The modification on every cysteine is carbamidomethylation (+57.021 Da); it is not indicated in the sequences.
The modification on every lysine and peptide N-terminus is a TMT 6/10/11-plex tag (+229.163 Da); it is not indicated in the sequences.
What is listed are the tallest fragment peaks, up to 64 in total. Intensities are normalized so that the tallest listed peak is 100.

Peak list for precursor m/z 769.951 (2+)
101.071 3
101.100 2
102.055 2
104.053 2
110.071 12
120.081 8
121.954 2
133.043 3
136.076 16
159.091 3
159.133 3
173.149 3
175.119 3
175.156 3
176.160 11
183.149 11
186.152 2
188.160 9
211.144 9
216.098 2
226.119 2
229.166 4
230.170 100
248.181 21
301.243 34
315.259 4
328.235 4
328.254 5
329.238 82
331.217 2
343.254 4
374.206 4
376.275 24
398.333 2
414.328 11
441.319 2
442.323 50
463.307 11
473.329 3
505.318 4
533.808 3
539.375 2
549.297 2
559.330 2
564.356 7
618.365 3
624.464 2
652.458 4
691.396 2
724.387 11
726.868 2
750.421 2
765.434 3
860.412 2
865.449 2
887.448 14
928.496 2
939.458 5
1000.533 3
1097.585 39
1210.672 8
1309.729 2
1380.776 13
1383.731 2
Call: VIPIYCTSK
Posterior probability: 99%
PTMs: only the fixed ones
Formula: C65[13C]8H121N13[15N]2O18S
Monoisotopic mass: 1537.8944 Da
Share of listed intensity explained: 73%
Neutral mass: 1537.887 Da
Fragment assignments: 133.043 immonium C(cam), 136.076 immonium Y, 183.149 int(IP-CO), 211.144 int(IP), 230.170 cleaved tag, 301.243 a1, 329.238 b1, 374.206 int(PIY), 376.275 y1, 414.328 a2, 442.323 b2, 463.307 y2, 539.375 b3, 549.297 y7²⁺, 564.356 y3, 624.464 a4, 652.458 b4, 724.387 y4, 887.448 y5, 1000.533 y6, 1097.585 y7, 1210.672 y8

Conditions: The analysed material came from Oreochromis niloticus niloticus. Sample details: fraction: 10. Cleaved with trypsin. The instrument in this experiment was Q Exactive; ions were fragmented by HCD.